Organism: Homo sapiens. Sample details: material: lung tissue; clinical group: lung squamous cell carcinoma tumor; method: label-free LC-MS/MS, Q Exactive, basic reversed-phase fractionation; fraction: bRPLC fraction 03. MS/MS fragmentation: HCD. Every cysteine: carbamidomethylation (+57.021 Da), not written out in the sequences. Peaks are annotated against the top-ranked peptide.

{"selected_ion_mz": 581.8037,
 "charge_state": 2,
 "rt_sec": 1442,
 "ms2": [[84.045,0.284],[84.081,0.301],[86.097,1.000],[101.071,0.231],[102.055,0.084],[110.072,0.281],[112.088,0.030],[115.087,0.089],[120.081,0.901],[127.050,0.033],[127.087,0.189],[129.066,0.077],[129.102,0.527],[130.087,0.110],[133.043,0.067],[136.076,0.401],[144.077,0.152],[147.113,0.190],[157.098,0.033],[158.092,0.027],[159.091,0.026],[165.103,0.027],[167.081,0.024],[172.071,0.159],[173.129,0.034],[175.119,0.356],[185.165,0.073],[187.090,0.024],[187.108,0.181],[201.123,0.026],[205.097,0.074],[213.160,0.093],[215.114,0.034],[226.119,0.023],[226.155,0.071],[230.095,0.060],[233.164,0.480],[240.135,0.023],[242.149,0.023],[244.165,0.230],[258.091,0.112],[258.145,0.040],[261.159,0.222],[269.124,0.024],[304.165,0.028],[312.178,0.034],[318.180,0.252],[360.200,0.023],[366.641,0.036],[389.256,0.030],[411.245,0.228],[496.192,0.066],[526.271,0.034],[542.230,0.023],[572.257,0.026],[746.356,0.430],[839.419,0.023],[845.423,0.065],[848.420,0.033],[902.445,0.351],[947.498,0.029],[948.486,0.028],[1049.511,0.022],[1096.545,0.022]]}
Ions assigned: 175.119 = y1 +R; 312.178 = y2 +H; 411.245 = y3 +V; 526.271 = y4 +D; 746.356 = y6 +YG; 845.423 = y7 +V; 902.445 = y8 +G; 1049.511 = y9 +F; 261.159 = b2 +LF; 318.180 = b3 +G; 158.092 = y1-17; 233.164 = a2; 129.102 = int GV-28; 157.098 = int GV; 205.097 = int FG; 304.165 = int FGV; 86.097 = imm. L/I; 110.072 = imm. H; 112.088 = imm. R-17; 120.081 = imm. F; 136.076 = imm. Y
Candidate sequences:
1) LFGVYGDVHR (almost certain)
Modifications: none; Monoisotopic mass: 1161.5931 Da; Bond coverage: 8 of 9; Protein: Polypyrimidine tract-binding protein 3 (PTBP3, O95758); Order not shown by the fragments: Y5-G6